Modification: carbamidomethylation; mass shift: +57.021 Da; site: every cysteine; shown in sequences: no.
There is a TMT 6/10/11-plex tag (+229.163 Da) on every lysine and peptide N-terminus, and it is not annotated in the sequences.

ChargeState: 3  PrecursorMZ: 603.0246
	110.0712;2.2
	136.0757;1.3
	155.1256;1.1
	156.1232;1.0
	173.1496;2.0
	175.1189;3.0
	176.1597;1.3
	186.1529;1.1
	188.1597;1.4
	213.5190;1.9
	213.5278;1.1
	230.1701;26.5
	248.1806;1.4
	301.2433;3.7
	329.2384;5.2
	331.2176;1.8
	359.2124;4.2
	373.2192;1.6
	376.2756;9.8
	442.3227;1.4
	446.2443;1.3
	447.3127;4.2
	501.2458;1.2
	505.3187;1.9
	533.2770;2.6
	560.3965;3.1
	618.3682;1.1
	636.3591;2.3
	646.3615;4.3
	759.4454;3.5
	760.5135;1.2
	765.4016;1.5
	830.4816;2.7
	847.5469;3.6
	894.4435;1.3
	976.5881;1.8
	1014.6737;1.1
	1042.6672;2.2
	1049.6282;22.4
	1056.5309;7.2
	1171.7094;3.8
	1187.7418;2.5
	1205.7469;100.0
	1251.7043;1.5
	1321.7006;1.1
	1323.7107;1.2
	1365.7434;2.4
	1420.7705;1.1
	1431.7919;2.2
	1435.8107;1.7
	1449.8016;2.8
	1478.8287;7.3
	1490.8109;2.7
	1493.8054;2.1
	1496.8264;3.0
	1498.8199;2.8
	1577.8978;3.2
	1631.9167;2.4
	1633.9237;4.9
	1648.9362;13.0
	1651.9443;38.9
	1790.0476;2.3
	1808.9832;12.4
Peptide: VLNKEEMEK - fairly high, 90%
PTMs: only the fixed ones | Theoretical neutral mass: 1806.0530 Da | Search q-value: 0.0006 | From protein: Caspase-1 (CASP1, P29466) | Location: 34-42 | Protein's organism: Homo sapiens | Stretches of unproven order: none
Annotated peaks:
- 230.1701: cleaved tag
- 301.2433: a(1)
- 329.2384: b(1)
- 376.2756: y(1)
- 442.3227: b(2)
- 505.3187: y(2)
- 636.3591: y(3)
- 765.4016: y(4)
- 894.4435: y(5)
- 1014.6737: a(5)
- 1042.6672: b(5)
- 1171.7094: b(6)
- 1251.7043: y(6)
- 1365.7434: y(7)
- 1431.7919: b(8)
- 1478.8287: y(8)

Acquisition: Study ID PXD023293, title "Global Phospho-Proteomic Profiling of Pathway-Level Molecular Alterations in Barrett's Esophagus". Sample from Homo sapiens. Sample conditions: material: esophageal biopsy; multiplexed: Barrett's esophagus, paired adjacent normal and non-Barrett's control biopsies. Digested with trypsin. The mass spectrometer used for acquisition was Q Exactive HF-X. The software merged each recognised isotope cluster into one peak at charge 1.